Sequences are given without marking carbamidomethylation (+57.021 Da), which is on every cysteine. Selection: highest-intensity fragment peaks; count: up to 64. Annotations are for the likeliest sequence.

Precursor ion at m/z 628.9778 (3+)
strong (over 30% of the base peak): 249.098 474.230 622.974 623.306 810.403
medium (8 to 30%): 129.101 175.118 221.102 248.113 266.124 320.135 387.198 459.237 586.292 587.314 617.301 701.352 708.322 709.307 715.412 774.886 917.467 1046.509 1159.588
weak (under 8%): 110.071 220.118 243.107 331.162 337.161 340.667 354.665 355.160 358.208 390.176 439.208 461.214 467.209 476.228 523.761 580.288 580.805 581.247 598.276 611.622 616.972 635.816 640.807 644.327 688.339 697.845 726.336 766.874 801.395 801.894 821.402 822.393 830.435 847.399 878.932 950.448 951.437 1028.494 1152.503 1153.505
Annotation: 110.071: imm H, 175.118: y1, 243.107: NQ internal, 248.113: b2-H2O, 249.098: b2-NH3, 266.124: b2, 320.135: b3-NH3, 331.162: SDK internal, 337.161: b3, 354.665: b6-H2O 2+, 355.160: b6-NH3 2+, 358.208: y6 2+, 387.198: y3, 390.176: FNQ internal, 459.237: y8 2+, 461.214: AFNQ internal, 474.230: y4, 523.761: y9 2+, 581.247: b5-NH3, 586.292: y15 3+, 587.314: y5, 598.276: b5, 622.974: p-H2O 3+, 623.306: p-NH3 3+, 635.816: y11-NH3 2+, 640.807: b11-H2O 2+, 644.327: y11 2+, 701.352: y12 2+, 708.322: b6-H2O, 709.307: b6-NH3, 715.412: y6, 726.336: b6, 774.886: y13 2+, 801.395: y14-H2O 2+, 801.894: y14-NH3 2+, 810.403: y14 2+, 821.402: b7-H2O, 822.393: b7-NH3, 830.435: y7, 847.399: b15-NH3 2+, 878.932: y15 2+, 917.467: y8, 950.448: b8-H2O, 951.437: b8-NH3, 1028.494: y9-H2O, 1046.509: y9, 1152.503: b10-H2O, 1159.588: y10
Best match: QHAFNQLESDKLSPDR
Reliability: 0.99
Other candidates: none in contention
Modified residues: none; Theoretical neutral mass: 1883.9126 Da; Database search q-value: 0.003; Protein match: Polypeptide N-acetylgalactosaminyltransferase 16 (GALNT16, Q8N428); Residues the ladder does not order: P14-D15

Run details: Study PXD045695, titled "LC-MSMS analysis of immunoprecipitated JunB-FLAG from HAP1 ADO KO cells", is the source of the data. The biological material was derived from Homo sapiens. Recorded for this sample: strain: HAP1; material: cells; genotype: ADO knockout, transfected with JUNB-FLAG plasmid; health: chronic myelogenous leukemia derived cell line; treatment: non-targeting control siRNA; dose: 25 nM siRNA; medium: IMDM; extract: JUNB-FLAG immunoprecipitation (Flag-Trap), Arg-C digest. Instrument: Orbitrap Eclipse (fragmentation by HCD).